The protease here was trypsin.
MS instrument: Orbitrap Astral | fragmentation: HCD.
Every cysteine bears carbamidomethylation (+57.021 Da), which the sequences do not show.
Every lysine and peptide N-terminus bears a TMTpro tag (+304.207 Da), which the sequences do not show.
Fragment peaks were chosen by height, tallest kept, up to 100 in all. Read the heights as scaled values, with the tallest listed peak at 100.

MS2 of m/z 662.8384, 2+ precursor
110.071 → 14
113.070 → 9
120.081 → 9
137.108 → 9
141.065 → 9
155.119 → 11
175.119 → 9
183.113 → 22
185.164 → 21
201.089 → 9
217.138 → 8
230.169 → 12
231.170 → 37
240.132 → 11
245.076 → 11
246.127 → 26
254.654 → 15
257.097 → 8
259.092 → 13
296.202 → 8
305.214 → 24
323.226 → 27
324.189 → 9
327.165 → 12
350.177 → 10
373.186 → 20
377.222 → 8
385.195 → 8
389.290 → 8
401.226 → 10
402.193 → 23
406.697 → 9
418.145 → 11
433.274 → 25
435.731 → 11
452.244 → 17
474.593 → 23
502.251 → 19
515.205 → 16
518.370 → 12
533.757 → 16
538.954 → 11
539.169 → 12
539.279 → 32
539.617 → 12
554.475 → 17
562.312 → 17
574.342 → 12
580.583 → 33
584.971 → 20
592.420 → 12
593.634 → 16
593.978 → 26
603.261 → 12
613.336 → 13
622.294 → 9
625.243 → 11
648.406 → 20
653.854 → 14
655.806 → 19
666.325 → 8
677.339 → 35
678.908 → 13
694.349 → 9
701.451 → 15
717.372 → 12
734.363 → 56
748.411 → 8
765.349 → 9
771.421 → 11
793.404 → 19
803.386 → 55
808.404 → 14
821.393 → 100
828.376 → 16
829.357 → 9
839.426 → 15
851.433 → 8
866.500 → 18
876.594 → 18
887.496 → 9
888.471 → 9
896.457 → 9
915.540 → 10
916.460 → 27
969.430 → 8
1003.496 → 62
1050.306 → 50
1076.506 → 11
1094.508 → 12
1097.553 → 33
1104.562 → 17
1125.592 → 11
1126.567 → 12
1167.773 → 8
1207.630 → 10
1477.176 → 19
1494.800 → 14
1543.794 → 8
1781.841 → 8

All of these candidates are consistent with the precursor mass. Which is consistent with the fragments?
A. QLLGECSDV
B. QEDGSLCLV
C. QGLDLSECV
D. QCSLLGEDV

B, that is, QEDGSLCLV.

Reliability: 99%
Matched peaks:
231.17 → y2
433.27 → b1
562.31 → b2
677.34 → b3
734.36 → b4
821.39 → b5
1094.51 → b7
373.19 → y3-H2O
803.39 → b5-H2O
916.46 → b6-H2O
1076.51 → b7-H2O
793.40 → a5
305.21 → tag ion